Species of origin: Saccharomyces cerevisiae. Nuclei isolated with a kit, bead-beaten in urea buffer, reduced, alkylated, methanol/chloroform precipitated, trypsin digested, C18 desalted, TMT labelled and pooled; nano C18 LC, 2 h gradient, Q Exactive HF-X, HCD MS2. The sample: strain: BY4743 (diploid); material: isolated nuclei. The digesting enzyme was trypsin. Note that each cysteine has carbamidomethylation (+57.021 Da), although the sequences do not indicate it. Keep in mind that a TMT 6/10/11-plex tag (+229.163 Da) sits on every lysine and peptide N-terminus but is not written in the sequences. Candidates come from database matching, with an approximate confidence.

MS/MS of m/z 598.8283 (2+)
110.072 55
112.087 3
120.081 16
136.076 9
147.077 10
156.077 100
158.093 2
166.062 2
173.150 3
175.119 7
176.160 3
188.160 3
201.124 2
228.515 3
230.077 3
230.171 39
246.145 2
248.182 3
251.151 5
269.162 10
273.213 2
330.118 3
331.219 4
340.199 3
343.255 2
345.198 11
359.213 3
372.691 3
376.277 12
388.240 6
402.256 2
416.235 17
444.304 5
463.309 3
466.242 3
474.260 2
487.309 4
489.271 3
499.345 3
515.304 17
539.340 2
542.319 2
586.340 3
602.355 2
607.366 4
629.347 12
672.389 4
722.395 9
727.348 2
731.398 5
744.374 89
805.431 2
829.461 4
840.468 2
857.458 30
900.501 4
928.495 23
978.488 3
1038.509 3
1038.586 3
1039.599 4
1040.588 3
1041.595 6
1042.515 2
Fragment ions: y1 +H = 156.077 | y2 +L = 269.162 | y3 +A = 340.199 | b1 +D = 345.198 | b2 +A = 416.235 | b3 +V = 515.304 | b4 +N = 629.347 | b5 +D = 744.374 | b6 +L = 857.458 | b7 +A = 928.495 | y2-18 = 251.151 | b5-17 = 727.348 | a2 = 388.240 | a3 = 487.309 | a6 = 829.461 | a7 = 900.501 | ND internal = 230.077 | imm H = 110.072 | tag ion = 230.171
Leading candidate: DAVNDLALH, 99%
Molecular formula: C49[13C]4H86N13[15N]O17
Calculated mass: 1195.6400 Da
Mass error: +1.7 ppm
Explained intensity: 71%
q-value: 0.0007
Organism: Saccharomyces cerevisiae
Neutral mass: 1195.642 Da
Residues the ladder does not order: none